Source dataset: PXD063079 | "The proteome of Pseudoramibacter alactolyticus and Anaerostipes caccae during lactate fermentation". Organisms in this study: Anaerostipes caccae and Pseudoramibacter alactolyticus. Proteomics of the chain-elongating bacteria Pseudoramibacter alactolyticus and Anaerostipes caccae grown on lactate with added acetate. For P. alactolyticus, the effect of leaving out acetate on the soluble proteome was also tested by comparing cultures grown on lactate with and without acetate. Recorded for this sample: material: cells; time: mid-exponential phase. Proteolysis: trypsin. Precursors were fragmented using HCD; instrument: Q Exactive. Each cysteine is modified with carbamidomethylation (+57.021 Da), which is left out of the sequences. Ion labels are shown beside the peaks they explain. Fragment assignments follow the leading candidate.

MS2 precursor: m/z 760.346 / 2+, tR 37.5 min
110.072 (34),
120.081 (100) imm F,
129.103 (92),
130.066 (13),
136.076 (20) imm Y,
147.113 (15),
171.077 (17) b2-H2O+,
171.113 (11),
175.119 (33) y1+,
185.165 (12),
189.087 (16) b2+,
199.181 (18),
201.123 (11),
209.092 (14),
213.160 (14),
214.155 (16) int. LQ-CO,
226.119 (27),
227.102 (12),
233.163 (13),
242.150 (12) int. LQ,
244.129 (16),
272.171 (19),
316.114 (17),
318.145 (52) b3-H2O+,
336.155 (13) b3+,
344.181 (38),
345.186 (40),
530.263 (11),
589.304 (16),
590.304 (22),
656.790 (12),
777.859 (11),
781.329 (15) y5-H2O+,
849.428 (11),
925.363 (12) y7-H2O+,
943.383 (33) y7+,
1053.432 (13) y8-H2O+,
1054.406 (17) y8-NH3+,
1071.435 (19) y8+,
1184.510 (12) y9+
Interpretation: STFLQGSW[Dioxidation]NYER (0.35) or another sequence or form (0.65)
Measured neutral mass: 1518.677 Da